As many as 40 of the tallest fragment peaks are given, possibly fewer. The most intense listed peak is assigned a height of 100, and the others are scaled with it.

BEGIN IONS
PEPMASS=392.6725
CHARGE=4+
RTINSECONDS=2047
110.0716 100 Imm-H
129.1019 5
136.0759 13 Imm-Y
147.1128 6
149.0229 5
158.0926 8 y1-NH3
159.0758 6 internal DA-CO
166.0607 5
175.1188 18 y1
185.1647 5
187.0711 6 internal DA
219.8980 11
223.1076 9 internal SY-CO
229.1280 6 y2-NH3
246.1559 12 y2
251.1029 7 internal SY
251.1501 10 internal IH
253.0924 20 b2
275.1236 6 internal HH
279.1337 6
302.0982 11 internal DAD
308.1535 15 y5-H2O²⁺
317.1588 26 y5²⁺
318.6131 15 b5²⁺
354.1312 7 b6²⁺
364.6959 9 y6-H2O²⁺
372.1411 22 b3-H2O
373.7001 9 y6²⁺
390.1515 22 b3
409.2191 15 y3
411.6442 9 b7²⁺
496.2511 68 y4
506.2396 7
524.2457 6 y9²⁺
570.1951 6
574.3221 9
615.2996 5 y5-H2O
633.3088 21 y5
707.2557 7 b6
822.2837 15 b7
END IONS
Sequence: DHHMDADIHSYAR, very high
Elemental formula: C65H94N22O22S
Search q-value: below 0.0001
Protein: Titin (sls, Q9I7U4)
Residues: 18102-18114
Observed mass: 1566.661 Da
Order not fixed by the main ion series: D1-H2

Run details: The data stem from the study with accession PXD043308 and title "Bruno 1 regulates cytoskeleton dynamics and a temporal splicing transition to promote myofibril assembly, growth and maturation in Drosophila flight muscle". The sample was taken from Drosophila melanogaster. Sample conditions: material: flight muscle. The protease used was trypsin. Instrument and fragmentation method: Q Exactive HF, HCD.